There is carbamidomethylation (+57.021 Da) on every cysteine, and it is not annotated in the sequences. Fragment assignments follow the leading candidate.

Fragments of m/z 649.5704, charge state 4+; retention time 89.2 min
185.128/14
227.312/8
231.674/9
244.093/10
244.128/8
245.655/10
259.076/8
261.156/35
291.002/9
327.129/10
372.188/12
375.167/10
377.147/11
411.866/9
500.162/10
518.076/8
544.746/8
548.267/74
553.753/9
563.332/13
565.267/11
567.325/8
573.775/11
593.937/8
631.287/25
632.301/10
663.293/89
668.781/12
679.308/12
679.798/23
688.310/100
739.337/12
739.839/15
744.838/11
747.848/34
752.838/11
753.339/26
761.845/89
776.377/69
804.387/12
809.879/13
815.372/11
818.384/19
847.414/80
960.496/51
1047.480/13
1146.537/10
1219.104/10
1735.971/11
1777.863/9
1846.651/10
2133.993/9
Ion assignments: 688.310: b12²⁺, 761.845: b13²⁺, 663.293: y6, 847.414: y8, 548.267: y5, 776.377: y7, 960.496: y9, 261.156: y2, 753.339: b13-NH3²⁺, 631.287: b11²⁺, 679.798: b12-NH3²⁺, 818.384: b14²⁺, 185.128: LA internal, 1047.480: b9, 809.879: b14-NH3²⁺, 372.188: y3-H2O, 679.308: b12-H2O²⁺, 752.838: b13-H2O²⁺, 573.775: b10²⁺, 377.147: DNF internal, 565.267: b10-NH3²⁺, 244.093: b4-NH3²⁺, 632.301: b5, 1146.537: b10, 375.167: b3, 244.128: y2-NH3
Potential peptides:
  KMDEKDQTAVDNFLLALDGTENK, 99%
Molecular formula: C110H179N29O41S
Theoretical neutral mass: 2594.2534 Da
Measured neutral mass: 2594.252 Da
Residues the ladder does not order: K1-D3, E4-K5, D6-A9, G19-E21, N22-K23

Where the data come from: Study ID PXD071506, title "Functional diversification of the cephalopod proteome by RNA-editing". The study's record names Homo sapiens and Doryteuthis pealeii. The digest was prepared with trypsin. The spectra come from Orbitrap Exploris 480, and fragmentation was by HCD.